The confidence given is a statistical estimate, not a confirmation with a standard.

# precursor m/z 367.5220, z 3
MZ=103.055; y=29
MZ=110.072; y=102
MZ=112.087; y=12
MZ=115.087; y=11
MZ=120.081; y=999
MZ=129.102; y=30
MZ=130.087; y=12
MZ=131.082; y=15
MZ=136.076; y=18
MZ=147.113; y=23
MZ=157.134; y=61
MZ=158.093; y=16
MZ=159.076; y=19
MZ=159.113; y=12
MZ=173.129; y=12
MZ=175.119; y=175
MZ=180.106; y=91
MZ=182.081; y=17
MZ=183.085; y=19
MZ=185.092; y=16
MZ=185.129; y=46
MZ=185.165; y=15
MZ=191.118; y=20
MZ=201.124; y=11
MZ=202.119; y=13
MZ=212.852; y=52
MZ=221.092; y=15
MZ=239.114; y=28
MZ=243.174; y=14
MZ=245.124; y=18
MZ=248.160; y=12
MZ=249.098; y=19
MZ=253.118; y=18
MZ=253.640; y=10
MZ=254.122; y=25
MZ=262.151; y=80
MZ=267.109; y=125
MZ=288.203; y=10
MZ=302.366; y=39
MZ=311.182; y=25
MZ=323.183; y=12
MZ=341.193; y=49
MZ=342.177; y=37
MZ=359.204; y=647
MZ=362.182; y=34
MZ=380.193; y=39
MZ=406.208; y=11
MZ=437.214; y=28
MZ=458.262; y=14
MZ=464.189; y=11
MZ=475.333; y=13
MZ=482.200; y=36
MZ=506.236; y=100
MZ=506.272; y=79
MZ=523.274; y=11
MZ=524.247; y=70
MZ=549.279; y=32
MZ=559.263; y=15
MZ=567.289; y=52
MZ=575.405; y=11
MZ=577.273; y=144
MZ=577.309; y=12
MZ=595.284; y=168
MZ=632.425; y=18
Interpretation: HEIGSAFPSR - 0.99
Modifications: none | Formula: C48H73N15O15 | Precursor mass error: +2.8 ppm | Intensity explained: 81% | Bonds covered: 8 of 9 | Species: Legionella pneumophila | Neutral mass: 1099.544 Da
Matched peaks: 175.119 = y1 +R | 262.151 = y2 +S | 359.204 = y3 +P | 180.106 = y3 2+ | 506.272 = y4 +F | 253.640 = y4 2+ | 577.309 = y5 +A | 267.109 = b2 +HE | 380.193 = b3 +I | 437.214 = b4 +G | 524.247 = b5 +S | 595.284 = b6 +A | 158.093 = y1-NH3 | 245.124 = y2-NH3 | 341.193 = y3-H2O | 342.177 = y3-NH3 | 249.098 = b2-H2O | 362.182 = b3-H2O | 506.236 = b5-H2O | 577.273 = b6-H2O | 239.114 = a2 | 567.289 = a6 | 131.082 = int. SA-CO | 159.076 = int. SA | 185.092 = int. PS | 110.072 = imm H | 112.087 = imm R-NH3 | 120.081 = imm F

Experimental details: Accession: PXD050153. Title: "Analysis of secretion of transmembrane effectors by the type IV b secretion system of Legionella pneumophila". The sample is from Legionella pneumophila. Proteins were digested with trypsin. Precursors were fragmented using HCD; instrument: Q Exactive.